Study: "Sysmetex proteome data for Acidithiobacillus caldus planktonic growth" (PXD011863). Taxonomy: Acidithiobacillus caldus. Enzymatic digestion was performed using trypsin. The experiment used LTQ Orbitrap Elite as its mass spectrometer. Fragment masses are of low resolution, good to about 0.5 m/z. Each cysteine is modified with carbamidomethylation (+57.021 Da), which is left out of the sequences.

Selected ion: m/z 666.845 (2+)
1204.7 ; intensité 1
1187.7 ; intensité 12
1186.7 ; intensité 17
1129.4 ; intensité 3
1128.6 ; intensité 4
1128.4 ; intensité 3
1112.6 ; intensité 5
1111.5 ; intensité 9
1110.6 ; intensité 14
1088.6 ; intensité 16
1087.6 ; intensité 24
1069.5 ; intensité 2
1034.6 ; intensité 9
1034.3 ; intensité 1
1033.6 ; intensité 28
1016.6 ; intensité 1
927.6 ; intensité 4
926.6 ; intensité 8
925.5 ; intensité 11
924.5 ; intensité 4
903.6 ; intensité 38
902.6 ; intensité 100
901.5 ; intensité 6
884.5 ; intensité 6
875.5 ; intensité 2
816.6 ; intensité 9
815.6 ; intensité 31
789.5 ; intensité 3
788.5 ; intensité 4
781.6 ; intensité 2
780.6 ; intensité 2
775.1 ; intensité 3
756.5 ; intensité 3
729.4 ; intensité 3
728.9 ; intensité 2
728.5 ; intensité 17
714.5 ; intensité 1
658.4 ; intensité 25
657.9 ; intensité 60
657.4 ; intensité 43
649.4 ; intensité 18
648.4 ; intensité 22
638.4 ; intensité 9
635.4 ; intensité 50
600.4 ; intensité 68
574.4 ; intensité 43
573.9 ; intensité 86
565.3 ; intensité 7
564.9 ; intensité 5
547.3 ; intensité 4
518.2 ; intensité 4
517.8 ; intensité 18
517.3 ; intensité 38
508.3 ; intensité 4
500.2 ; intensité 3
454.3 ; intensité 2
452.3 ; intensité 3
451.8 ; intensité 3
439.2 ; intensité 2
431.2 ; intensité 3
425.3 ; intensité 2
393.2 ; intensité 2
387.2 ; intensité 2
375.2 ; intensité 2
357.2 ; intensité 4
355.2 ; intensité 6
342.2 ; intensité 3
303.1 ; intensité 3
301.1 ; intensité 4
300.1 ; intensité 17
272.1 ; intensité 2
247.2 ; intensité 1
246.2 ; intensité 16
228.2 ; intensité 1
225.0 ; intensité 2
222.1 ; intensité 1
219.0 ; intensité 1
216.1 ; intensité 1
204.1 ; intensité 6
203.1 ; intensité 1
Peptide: GELMSSKPQEVK, probability 99%
Modifications: none | Elemental formula: C56H97N15O20S | Calculated mass: 1331.6755 Da | Explained intensity: 61% | Residues the ladder does not order: P8-E10
Fragment ions:
y_2 246.2
y_5 600.4
y_6 728.5
y_7 815.6
y_8 902.6
y_8^2 451.8
y_9 1033.6
y_9^2 517.3
y_10^2 573.9
y_11^2 638.4
b_3 300.1
b_4 431.2
b_10 1087.6
b_11 1186.7
y_2-H2O 228.2
y_3-H2O 357.2
y_8-H2O 884.5
y_10-H2O 1128.6
b_5-H2O 500.2
b_10-H2O 1069.5
prec-H2O^2 657.9
y_7 iso1 816.6
y_8 iso1 903.6
b_10 iso1 1088.6
b_11 iso1 1187.7